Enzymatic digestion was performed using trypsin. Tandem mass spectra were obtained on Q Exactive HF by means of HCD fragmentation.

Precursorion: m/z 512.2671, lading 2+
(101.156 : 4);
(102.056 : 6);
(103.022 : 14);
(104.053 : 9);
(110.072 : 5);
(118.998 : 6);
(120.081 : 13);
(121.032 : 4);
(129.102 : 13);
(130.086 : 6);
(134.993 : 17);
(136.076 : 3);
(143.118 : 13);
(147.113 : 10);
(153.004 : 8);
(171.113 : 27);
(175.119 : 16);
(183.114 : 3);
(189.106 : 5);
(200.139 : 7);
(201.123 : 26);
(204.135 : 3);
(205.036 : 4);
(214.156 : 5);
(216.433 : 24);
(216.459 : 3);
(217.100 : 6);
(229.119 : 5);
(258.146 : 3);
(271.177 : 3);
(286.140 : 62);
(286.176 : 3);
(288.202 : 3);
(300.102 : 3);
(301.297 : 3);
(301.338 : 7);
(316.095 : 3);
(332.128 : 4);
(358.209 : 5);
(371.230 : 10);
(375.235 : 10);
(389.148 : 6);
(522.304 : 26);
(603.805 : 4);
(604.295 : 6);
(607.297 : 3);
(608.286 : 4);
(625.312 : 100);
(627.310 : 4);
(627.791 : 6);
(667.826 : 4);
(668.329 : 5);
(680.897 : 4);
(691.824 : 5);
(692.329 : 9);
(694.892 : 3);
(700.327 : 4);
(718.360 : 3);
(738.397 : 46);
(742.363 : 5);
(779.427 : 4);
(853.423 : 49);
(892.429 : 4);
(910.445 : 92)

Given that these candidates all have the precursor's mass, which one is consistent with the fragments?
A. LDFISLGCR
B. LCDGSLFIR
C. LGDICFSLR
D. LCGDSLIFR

C fits best.

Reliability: very high, 99%
What each peak is: 120.081: F immonium; 143.118: a2; 171.113: b2; 175.119: y1; 183.114: SL-H2O internal; 189.106: IC-CO internal; 201.123: SL internal; 217.100: IC internal; 229.119: DI internal; 258.146: a3; 271.177: y2-NH3; 286.140: b3; 288.202: y2; 332.128: DIC internal; 358.209: y3-NH3; 375.235: y3; 389.148: GDIC internal; 522.304: y4; 607.297: y5-H2O; 608.286: y5-NH3; 625.312: y5; 738.397: y6; 853.423: y7; 892.429: y8-H2O; 910.445: y8